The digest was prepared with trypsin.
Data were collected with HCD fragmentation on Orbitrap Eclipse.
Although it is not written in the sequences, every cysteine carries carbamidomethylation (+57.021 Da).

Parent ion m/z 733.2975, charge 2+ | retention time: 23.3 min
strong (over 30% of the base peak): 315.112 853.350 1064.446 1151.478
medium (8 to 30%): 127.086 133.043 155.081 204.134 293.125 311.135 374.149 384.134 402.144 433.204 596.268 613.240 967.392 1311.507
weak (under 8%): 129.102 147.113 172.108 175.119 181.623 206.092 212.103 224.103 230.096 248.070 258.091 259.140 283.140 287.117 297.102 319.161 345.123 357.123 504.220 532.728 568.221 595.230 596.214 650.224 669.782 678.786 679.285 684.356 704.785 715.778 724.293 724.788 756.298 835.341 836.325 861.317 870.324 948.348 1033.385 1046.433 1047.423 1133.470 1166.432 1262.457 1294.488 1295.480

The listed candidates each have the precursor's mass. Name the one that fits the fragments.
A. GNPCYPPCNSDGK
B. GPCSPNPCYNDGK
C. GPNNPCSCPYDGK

B, that is, GPCSPNPCYNDGK.

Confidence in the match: 0.99
Marked peaks:
a2: 127.086
y1-H2O: 129.102
imm C(cam): 133.043
y1: 147.113
b2: 155.081
y2: 204.134
internal PN: 212.103
internal PC-CO: 230.096
internal CS: 248.070
internal PC: 258.091
a3: 287.117
b3-H2O: 297.102
b3: 315.112
y3: 319.161
internal PCS: 345.123
a4: 374.149
b4-H2O: 384.134
b4: 402.144
y4: 433.204
y9++: 532.728
b6-H2O: 595.230
b6-NH3: 596.214
y5: 596.268
b6: 613.240
internal PCYND: 650.224
y12++: 704.785
parent-H2O++: 724.293
parent-NH3++: 724.788
y6: 756.298
y7-H2O: 835.341
y7-NH3: 836.325
y7: 853.350
b8: 870.324
y8: 967.392
b9: 1033.385
y9-H2O: 1046.433
y9-NH3: 1047.423
y9: 1064.446
y10-H2O: 1133.470
y10: 1151.478
b11: 1262.457
y11-NH3: 1294.488
y11-NH3 M+1: 1295.480
y11: 1311.507